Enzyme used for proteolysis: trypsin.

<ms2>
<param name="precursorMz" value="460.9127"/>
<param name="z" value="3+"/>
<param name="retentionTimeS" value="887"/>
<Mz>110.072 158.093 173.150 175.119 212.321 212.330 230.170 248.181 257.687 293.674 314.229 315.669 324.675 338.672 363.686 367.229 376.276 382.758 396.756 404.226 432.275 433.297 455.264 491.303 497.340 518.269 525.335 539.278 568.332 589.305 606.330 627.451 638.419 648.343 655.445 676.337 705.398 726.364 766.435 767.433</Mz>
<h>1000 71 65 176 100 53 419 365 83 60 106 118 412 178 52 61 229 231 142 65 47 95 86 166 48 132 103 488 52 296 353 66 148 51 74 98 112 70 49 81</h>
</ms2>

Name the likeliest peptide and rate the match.
[+229.1629]-HGDHVDDK[+229.1629]
Certainty: firm, 99%
Lower-ranked matches: none found

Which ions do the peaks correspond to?
immonium H 110.072, b3 539.278, intact tag 230.170, y3 606.330, y3-NH3 589.305, y1 376.276, b4++ 338.672, y2 491.303, y4 705.398, b4 676.337, b1 367.229, a4 648.343
Probable co-eluting peptide: [+229.1629]-RGVLHANTGAR (3+), giving y1 175.119, y4 404.226, y5 518.269, b4 655.445, y7 726.364